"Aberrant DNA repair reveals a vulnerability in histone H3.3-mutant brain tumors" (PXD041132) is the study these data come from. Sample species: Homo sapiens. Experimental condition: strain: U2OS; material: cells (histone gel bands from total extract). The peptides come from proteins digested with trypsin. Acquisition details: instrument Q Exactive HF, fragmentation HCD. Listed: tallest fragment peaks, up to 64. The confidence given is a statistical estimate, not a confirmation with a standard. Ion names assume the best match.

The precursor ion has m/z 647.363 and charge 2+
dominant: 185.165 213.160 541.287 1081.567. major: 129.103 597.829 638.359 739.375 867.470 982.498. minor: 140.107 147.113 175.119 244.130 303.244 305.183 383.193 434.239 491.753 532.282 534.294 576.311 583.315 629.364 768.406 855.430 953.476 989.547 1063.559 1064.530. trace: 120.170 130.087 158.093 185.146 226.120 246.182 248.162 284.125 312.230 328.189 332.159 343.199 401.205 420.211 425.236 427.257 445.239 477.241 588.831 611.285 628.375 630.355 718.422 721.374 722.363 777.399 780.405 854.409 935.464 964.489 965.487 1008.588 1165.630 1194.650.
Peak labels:
129.10 y1-H2O+
130.09 y1-NH3+
147.11 y1+
185.17 a2+
213.16 b2+
244.13 int. DK
248.16 y2+
305.18 y3+
312.23 b3+
328.19 int. IVD
343.20 int. VDK
420.21 y4+
425.24 y7-H2O++
427.26 b4+
434.24 y7++
491.75 y8++
532.28 y9-H2O++
541.29 y9++
576.31 y5+
597.83 y10++
638.36 precursor-H2O++
718.42 b6+
739.38 y6+
867.47 y7+
964.49 y8-H2O+
965.49 y8-H2O+ iso1
982.50 y8+
989.55 b8+
1063.56 y9-H2O+
1081.57 y9+
1194.65 y10+
Peptide: VIVDKYRDGTK
Match probability: 0.99
Other possibilities: none close
Modifications: none
Monoisotopic mass: 1292.7089 Da
Cleavages seen: 10 of 10
Protein's organism: Homo sapiens
Observed mass: 1292.711 Da